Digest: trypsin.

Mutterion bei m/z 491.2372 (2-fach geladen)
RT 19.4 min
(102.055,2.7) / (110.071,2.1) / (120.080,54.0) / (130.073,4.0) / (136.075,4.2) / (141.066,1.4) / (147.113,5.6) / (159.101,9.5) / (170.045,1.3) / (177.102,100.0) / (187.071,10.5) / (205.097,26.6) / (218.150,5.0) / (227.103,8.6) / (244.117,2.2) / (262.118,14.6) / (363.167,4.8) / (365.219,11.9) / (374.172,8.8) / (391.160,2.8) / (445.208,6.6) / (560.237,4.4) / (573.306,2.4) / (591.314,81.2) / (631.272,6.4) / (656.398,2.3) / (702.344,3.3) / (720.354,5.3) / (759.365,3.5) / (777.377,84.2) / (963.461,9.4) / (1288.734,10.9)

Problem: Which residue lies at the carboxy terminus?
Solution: Lysine, symbol K.

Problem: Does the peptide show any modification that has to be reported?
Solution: Nope.

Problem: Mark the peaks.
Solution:
  147.11 y1+
  218.15 y2+
  365.22 y3+
  591.31 y5+
  720.35 y6+
  777.38 y7+
  205.10 b2+
  262.12 b3+
  391.16 b4+
  573.31 y5-H2O+
  702.34 y6-H2O+
  759.37 y7-H2O+
  177.10 a2+
  363.17 a4+
  187.07 int. GE
  227.10 int. EP
  374.17 int. PEF
  445.21 int. PEFA
  102.06 immonium E
  120.08 immonium F

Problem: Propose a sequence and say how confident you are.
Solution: GFGEPEFAK (confidence 99%)

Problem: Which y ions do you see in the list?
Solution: y1, y2, y3, y5, y6 and y7.

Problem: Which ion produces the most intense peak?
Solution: The peak at m/z 177.102 belongs to a2+, i.e. the first 2 residues (GF), charge 1+, minus CO.

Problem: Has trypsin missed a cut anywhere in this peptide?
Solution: Zero missed sites.